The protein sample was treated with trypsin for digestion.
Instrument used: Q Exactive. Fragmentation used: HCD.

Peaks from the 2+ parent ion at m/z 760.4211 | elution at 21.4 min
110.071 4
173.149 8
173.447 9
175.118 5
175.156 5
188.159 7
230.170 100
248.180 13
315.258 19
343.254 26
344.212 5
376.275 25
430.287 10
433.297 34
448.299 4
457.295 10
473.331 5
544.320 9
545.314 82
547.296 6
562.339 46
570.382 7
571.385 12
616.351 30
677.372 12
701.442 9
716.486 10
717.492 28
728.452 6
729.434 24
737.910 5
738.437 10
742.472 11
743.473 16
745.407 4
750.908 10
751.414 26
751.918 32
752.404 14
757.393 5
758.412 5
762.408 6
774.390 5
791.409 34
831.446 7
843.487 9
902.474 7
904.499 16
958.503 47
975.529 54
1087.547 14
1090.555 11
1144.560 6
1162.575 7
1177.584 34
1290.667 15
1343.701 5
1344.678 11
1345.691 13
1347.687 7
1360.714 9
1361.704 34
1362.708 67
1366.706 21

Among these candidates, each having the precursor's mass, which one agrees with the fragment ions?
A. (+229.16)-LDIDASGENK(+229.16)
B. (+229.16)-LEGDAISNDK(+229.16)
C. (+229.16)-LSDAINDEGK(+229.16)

(+229.16)-LSDAINDEGK(+229.16) (C).

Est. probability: 0.99
Peak identities:
230.170 whole tag
545.314 b3
975.529 y7
958.503 b7
562.339 y3
433.297 y2
1177.584 y9
791.409 y5
751.918 precursor-H2O^2+i
616.351 b4
751.414 precursor-H2O^2
343.254 b1
376.275 y1
729.434 b5
315.258 a1
904.499 y6
1087.547 b8
677.372 y4
1090.555 y8
430.287 b2
701.442 a5
1144.560 b9
774.390 y5-NH3